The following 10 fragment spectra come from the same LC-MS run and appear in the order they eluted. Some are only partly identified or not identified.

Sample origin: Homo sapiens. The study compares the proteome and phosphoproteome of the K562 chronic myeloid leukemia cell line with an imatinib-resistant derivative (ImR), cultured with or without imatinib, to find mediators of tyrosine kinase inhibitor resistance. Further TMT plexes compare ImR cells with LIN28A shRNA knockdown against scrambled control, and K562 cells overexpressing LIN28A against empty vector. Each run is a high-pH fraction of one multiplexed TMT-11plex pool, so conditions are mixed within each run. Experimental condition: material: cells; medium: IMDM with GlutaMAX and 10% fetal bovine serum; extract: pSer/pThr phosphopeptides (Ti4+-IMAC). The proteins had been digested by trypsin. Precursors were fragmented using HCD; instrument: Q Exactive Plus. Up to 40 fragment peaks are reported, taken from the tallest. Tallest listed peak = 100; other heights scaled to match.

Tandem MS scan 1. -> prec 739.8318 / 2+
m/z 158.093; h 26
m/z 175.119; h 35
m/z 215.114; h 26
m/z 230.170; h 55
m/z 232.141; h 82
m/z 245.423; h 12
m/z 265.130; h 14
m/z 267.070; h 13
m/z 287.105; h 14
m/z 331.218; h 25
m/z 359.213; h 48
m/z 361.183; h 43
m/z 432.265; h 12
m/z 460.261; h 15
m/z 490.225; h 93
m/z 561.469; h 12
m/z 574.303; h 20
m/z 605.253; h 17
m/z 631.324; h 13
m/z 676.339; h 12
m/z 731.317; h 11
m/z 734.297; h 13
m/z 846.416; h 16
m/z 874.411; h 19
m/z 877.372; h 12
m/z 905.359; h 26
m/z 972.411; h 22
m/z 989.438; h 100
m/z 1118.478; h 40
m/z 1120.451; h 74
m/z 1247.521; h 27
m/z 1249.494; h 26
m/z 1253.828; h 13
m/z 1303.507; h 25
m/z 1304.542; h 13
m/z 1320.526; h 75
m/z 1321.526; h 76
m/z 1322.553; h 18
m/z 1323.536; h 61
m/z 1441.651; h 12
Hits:
* [+229.1629]-ETNGNEDEEGR [99%]
What each peak is:
y1: 175.12
y2: 232.14
y3: 361.18
y4: 490.23
y5: 605.25
y6: 734.30
y8: 905.36
y10: 1120.45
b1: 359.21
b2: 460.26
b3: 574.30
b4: 631.32
b6: 874.41
b7: 989.44
b8: 1118.48
b9: 1247.52
b10: 1304.54
y1-NH3: 158.09
y2-NH3: 215.11
b7-NH3: 972.41
a1: 331.22
a2: 432.27
a6: 846.42
precursor-NH3(2+): 731.32
cleaved tag: 230.17

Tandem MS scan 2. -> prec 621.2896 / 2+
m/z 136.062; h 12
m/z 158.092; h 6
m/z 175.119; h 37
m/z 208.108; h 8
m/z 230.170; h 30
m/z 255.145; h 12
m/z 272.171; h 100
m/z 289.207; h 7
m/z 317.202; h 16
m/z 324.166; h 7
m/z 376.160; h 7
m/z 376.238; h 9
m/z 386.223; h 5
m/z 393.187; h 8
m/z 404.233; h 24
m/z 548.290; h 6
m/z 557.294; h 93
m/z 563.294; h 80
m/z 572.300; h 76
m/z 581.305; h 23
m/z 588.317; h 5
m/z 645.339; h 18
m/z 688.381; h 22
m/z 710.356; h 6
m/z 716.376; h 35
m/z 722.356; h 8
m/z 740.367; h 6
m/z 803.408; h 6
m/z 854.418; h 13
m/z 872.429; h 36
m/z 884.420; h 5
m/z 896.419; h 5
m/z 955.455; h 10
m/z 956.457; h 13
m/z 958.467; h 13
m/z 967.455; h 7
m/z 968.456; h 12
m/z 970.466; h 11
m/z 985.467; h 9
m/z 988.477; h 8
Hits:
* [+229.1629]-SSPSGASS[+79.9663]PR [99%]
What each peak is:
y1: 175.12
y2: 272.17
b1: 317.20
b2: 404.23
b4: 588.32
b5: 645.34
b6: 716.38
b7: 803.41
y1-NH3: 158.09
y2-NH3: 255.15
y8-H3PO4: 740.37
b2-H2O: 386.22
b8-H3PO4: 872.43
a1: 289.21
a2: 376.24
a6: 688.38
precursor-H3PO4(2+): 572.30
cleaved tag: 230.17

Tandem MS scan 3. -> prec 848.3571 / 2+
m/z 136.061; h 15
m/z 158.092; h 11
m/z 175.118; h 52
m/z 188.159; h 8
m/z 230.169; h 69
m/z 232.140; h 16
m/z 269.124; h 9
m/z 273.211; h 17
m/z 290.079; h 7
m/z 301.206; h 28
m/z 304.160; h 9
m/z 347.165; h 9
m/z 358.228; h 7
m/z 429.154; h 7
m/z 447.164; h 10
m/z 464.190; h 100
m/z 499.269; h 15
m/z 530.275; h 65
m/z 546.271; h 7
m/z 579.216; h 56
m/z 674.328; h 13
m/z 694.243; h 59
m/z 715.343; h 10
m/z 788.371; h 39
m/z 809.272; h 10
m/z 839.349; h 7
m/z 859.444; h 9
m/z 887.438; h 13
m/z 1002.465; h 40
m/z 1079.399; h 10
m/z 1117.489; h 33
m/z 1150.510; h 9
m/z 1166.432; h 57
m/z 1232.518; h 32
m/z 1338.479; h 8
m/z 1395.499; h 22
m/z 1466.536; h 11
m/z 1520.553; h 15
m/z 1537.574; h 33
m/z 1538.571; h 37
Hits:
* [+229.1629]-AGGDSGNVDDDC[+57.0215]ER [99%]
What each peak is:
y1: 175.12
y2: 304.16
y3: 464.19
y4: 579.22
y5: 694.24
y6: 809.27
y9: 1079.40
y10: 1166.43
y12: 1338.48
y13: 1395.50
b1: 301.21
b2: 358.23
b4: 530.28
b6: 674.33
b7: 788.37
b8: 887.44
b9: 1002.47
b10: 1117.49
b11: 1232.52
y1-NH3: 158.09
y3-NH3: 447.16
a1: 273.21
a8: 859.44
precursor-H2O(2+): 839.35
internal C[+57.0215]E: 290.08
cleaved tag: 230.17

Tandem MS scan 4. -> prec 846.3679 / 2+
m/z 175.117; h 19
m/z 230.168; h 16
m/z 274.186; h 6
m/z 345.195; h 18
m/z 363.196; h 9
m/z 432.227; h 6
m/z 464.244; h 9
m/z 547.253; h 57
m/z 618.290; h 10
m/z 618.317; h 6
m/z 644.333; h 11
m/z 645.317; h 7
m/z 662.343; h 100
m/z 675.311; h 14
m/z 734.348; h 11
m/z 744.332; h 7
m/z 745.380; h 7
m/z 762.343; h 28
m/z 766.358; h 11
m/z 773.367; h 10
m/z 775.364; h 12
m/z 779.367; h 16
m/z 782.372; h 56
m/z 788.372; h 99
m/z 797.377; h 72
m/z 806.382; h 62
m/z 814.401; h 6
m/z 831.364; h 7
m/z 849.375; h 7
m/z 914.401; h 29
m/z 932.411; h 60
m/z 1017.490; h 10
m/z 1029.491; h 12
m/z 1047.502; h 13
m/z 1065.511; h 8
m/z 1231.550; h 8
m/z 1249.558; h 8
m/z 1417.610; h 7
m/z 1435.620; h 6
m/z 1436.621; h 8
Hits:
* [+229.1629]-DSDAGSST[+79.9663]PTTSTR [98%]
What each peak is:
y1: 175.12
y3: 363.20
y4: 464.24
y6: 662.34
b1: 345.20
b2: 432.23
b3: 547.25
b4: 618.29
b5: 675.31
b6: 762.34
b7: 849.38
y6-H2O: 644.33
y6-NH3: 645.32
y7-H3PO4: 745.38
y11-H3PO4: 1047.50
y13-H3PO4: 1249.56
b6-H2O: 744.33
b7-H2O: 831.36
b8-H3PO4: 932.41
b11-H3PO4: 1231.55
a6: 734.35
precursor-H3PO4(2+): 797.38
cleaved tag: 230.17

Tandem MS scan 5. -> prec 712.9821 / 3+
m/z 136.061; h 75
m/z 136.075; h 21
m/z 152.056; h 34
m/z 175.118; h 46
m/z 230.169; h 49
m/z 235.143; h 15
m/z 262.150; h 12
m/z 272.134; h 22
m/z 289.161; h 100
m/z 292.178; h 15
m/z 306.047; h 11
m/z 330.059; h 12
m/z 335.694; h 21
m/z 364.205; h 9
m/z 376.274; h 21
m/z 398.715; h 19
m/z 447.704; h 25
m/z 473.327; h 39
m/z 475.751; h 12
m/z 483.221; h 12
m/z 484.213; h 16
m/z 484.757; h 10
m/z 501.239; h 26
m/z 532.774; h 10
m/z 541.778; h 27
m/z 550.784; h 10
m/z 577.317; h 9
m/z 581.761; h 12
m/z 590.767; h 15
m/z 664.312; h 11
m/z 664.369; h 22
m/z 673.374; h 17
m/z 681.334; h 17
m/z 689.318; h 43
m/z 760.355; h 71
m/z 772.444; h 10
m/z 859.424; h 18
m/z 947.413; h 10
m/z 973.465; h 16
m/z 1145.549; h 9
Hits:
* [+229.1629]-RQS[+79.9663]SGS[+79.9663]ATNVASTPDNR [90%]
* [+229.1629]-RQSS[+79.9663]GS[+79.9663]ATNVASTPDNR [10%]
These differ only in where the modification sits.
What each peak is (best match):
y1: 175.12
y2: 289.16
y4: 501.24
y6: 689.32
y7: 760.36
y8: 859.42
y9: 973.47
y11: 1145.55
y2-NH3: 272.13
y4-NH3: 484.21
b3-H3PO4(2+): 292.18
b4-H3PO4(2+): 335.69
b5-H3PO4(2+): 364.21
b6-H3PO4(2+): 447.70
b7-H3PO4(2+): 483.22
b9-H3PO4(2+): 590.77
cleaved tag: 230.17

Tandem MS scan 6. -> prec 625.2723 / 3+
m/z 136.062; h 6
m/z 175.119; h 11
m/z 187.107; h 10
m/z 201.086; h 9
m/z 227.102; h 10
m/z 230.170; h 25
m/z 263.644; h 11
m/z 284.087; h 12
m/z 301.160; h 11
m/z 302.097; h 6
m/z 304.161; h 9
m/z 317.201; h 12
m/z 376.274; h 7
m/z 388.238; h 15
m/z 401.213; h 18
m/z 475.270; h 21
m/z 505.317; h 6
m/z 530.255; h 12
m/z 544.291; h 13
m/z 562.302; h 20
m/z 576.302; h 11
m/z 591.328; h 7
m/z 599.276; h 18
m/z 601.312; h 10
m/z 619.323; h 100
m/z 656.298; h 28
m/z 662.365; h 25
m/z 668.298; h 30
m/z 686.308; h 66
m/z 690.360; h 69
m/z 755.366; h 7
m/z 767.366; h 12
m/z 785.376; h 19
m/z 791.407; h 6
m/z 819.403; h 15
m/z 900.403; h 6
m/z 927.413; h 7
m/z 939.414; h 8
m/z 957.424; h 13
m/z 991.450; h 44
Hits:
* [+229.1629]-SASSGAEGDVSS[+79.9663]EREP [90%]
* [+229.1629]-SASSGAEGDVS[+79.9663]SEREP [5%]
These differ only in where the modification sits.
What each peak is (best match):
y3: 401.21
y4: 530.26
b1: 317.20
b2: 388.24
b3: 475.27
b4: 562.30
b5: 619.32
b6: 690.36
b7: 819.40
b9: 991.45
y2-H2O: 227.10
y5-H3PO4: 599.28
y6-H3PO4: 686.31
y7-H3PO4: 785.38
y8-H3PO4: 900.40
y9-H3PO4: 957.42
b4-H2O: 544.29
b5-H2O: 601.31
a5: 591.33
a6: 662.37
a7: 791.41
internal VS: 187.11
internal AE: 201.09
internal EGD-H2O: 284.09
internal EGD: 302.10
cleaved tag: 230.17

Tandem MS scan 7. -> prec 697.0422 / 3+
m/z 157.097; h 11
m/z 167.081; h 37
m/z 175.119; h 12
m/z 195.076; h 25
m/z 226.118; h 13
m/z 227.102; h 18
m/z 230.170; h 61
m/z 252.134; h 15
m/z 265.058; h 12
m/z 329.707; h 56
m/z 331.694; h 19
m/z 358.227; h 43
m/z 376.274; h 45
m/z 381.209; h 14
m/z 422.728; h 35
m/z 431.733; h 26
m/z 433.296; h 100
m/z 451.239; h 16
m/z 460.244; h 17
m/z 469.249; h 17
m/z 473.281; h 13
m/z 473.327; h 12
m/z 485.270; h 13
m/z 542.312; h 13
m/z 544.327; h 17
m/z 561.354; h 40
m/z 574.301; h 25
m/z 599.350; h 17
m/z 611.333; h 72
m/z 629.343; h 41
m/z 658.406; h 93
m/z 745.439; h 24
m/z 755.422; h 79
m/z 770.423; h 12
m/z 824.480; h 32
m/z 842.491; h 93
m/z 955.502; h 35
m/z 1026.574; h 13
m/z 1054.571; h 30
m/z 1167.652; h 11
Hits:
* [+229.1629]-GAPSSPAT[+79.9663]GVLPSPQGK[+229.1629] [55%]
* [+229.1629]-GAPSSPATGVLPS[+79.9663]PQGK[+229.1629] [35%]
* [+229.1629]-GAPSS[+79.9663]PATGVLPSPQGK[+229.1629] [5%]
These differ only in where the modification sits.
What each peak is (best match):
y1: 376.27
y2: 433.30
y3: 561.35
y4: 658.41
y4(2+): 329.71
y5: 745.44
y6: 842.49
b2: 358.23
b4: 542.31
b5: 629.34
y3-NH3: 544.33
y6-H2O: 824.48
b5-H2O: 611.33
internal GV: 157.10
internal PQ: 226.12
cleaved tag: 230.17

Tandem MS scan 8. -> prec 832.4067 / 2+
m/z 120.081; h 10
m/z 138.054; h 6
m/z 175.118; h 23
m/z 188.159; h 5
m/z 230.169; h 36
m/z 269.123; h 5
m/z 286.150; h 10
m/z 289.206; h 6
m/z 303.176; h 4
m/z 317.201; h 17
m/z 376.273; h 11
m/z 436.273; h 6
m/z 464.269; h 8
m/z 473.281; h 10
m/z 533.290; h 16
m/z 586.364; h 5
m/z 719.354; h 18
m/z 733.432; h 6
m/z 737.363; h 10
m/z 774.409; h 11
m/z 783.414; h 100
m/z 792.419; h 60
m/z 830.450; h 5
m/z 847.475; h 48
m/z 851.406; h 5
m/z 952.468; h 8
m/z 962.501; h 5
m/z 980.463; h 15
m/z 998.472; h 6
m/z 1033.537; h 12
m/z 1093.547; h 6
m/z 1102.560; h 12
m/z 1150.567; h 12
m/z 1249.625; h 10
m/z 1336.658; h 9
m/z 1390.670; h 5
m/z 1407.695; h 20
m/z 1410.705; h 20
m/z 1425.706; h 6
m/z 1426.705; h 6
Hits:
* [+229.1629]-SFS[+79.9663]ADNFIGIQR [99%]
What each peak is:
y1: 175.12
y2: 303.18
y4: 473.28
y5: 586.36
y6: 733.43
y7: 847.48
y8: 962.50
y9: 1033.54
b1: 317.20
b2: 464.27
y2-NH3: 286.15
y7-NH3: 830.45
y10-H3PO4: 1102.56
y11-H3PO4: 1249.63
b3-H3PO4: 533.29
b5-H3PO4: 719.35
b7-H3PO4: 980.46
b8-H3PO4: 1093.55
b9-H3PO4: 1150.57
a1: 289.21
a2: 436.27
precursor-H3PO4(2+): 783.41
Imm-F: 120.08
cleaved tag: 230.17

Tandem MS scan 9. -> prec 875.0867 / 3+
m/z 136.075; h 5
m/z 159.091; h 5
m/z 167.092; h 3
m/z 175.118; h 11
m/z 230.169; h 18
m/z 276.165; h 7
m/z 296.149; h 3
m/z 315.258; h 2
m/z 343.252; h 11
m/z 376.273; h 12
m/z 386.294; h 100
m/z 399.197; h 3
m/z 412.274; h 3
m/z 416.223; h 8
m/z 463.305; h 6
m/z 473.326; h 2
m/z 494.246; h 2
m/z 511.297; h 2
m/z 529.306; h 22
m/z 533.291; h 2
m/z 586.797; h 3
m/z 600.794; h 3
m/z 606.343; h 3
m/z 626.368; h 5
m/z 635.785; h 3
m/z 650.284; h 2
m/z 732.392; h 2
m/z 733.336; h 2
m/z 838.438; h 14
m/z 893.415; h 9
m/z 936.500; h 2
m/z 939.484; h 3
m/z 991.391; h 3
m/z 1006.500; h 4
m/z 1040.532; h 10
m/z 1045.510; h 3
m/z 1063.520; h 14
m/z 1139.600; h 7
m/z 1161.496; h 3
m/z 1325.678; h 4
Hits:
* [+229.1629]-S[+79.9663]FSTGSDLGHWVTTPPDIPGSR [35%]
* [+229.1629]-SFS[+79.9663]TGSDLGHWVTTPPDIPGSR [30%]
* [+229.1629]-SFSTGS[+79.9663]DLGHWVTTPPDIPGSR [25%]
* [+229.1629]-SFST[+79.9663]GSDLGHWVTTPPDIPGSR [10%]
These differ only in where the modification sits.
What each peak is (best match):
y1: 175.12
y4: 416.22
y5: 529.31
y8: 838.44
y9: 939.48
y10: 1040.53
y11: 1139.60
y12: 1325.68
b7: 991.39
b9: 1161.50
y4-NH3: 399.20
y5-H2O: 511.30
b3-H3PO4: 533.29
b8-H3PO4: 1006.50
b9-H3PO4: 1063.52
b10-H3PO4(2+): 600.79
internal LGHW: 494.25
Imm-W: 159.09
cleaved tag: 230.17

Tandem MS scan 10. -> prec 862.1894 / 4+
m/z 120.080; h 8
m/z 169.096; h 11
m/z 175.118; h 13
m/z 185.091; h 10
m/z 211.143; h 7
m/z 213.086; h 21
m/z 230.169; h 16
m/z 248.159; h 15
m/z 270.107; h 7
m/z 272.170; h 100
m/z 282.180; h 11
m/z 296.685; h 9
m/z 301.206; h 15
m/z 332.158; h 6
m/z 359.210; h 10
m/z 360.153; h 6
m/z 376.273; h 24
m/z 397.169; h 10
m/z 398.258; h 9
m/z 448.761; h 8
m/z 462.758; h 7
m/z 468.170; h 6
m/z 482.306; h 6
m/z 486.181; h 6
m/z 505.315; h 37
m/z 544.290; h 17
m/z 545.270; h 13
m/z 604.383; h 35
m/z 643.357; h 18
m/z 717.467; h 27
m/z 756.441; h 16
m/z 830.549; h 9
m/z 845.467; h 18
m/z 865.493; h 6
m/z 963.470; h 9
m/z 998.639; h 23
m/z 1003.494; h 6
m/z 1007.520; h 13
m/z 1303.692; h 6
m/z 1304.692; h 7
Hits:
* [+229.1629]-APPPPSS[+79.9663]PPPGGAPDGSEPSPDFPALLVEK[+229.1629] [60%]
* [+229.1629]-APPPPS[+79.9663]SPPPGGAPDGSEPSPDFPALLVEK[+229.1629] [20%]
* [+229.1629]-APPPPSSPPPGGAPDGSEPS[+79.9663]PDFPALLVEK[+229.1629] [5%]
These differ only in where the modification sits.
What each peak is (best match):
y1: 376.27
y2: 505.32
y3: 604.38
y4: 717.47
y5: 830.55
y7: 998.64
b1: 301.21
b2: 398.26
b7-H3PO4: 845.47
internal PDG: 270.11
internal PAL: 282.18
internal PDF: 360.15
internal PSPD: 397.17
internal PDGSE: 486.18
Imm-F: 120.08
cleaved tag: 230.17